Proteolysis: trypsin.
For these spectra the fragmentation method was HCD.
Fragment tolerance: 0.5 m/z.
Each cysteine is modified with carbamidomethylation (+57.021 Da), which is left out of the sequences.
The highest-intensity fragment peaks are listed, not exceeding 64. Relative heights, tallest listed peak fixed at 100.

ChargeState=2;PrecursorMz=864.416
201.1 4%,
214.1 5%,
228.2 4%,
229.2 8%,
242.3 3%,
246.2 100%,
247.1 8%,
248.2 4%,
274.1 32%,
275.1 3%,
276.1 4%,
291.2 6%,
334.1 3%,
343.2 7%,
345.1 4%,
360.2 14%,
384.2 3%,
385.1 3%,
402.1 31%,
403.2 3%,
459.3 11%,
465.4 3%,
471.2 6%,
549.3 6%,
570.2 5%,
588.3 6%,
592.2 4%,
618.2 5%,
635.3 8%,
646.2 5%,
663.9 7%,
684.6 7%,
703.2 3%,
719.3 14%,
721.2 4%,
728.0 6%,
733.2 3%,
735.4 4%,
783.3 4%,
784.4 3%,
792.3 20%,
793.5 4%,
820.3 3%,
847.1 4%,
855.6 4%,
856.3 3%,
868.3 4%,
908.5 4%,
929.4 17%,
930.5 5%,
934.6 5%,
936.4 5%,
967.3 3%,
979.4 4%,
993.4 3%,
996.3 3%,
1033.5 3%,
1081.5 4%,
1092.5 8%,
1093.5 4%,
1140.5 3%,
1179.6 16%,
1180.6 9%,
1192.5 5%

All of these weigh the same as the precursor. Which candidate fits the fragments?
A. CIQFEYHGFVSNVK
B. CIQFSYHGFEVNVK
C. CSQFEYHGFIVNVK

Option B. Matched b and y ions by option: 11 for A, 21 for B and 8 for C.

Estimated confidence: firm
Labelled peaks:
228.2 y2-H2O
229.2 y2-NH3
246.2 y2
274.1 b2
343.2 y3-NH3
360.2 y3
384.2 b3-H2O
385.1 b3-NH3
402.1 b3
403.2 b3 isotope
459.3 y4
549.3 b4
588.3 y5
618.2 b5-H2O
663.9 y11++
719.3 y12-H2O++ or y12-NH3++
735.4 y6
792.3 y7
793.5 y7 isotope
929.4 y8
930.5 y8 isotope
936.4 b7
993.4 b8
1092.5 y9
1093.5 y9 isotope
1140.5 b9
1179.6 y10
1180.6 y10 isotope